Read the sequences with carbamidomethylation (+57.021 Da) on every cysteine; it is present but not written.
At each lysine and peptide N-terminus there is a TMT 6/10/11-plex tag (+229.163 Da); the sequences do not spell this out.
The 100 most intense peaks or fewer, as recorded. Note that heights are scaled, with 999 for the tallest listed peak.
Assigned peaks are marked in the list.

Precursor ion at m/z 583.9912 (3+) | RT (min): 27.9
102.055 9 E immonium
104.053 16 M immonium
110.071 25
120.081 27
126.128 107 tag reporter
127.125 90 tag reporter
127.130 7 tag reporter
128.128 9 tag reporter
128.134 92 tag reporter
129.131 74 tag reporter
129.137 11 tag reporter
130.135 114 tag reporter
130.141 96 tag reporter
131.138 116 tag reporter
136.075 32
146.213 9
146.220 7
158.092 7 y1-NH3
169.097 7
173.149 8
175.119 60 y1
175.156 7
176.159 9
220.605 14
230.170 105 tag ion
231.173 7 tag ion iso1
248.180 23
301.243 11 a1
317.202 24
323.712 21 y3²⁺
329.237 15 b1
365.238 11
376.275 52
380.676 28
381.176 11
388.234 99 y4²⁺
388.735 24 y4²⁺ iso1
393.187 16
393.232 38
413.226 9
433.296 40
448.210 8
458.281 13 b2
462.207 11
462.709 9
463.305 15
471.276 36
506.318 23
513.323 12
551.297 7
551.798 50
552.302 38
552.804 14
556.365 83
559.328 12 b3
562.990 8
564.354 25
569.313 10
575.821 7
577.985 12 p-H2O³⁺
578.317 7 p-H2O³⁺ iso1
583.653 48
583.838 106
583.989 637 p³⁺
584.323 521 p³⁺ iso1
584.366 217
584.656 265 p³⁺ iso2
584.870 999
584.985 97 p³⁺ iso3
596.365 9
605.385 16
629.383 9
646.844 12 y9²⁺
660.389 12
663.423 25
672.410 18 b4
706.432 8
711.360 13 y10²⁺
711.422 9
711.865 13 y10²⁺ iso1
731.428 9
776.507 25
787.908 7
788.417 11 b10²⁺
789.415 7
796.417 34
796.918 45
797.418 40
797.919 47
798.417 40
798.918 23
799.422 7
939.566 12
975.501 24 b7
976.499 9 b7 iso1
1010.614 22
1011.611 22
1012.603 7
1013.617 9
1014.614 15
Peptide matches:
1. VETLMGDENKR [very strong]
Modifications: only the fixed ones
Theoretical neutral mass: 1748.9497 Da
Precursor mass error: +1.2 ppm
Share of listed intensity explained: 52%
Organism: Oceanidesulfovibrio marinus
Stretches of unproven order: M5-D7, N9-K10

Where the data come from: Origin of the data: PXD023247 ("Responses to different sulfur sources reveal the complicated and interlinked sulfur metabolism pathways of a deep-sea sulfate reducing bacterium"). The sample was sourced from Oceanidesulfovibrio marinus. The sample was digested using trypsin. Instrument: Q Exactive Plus, HCD.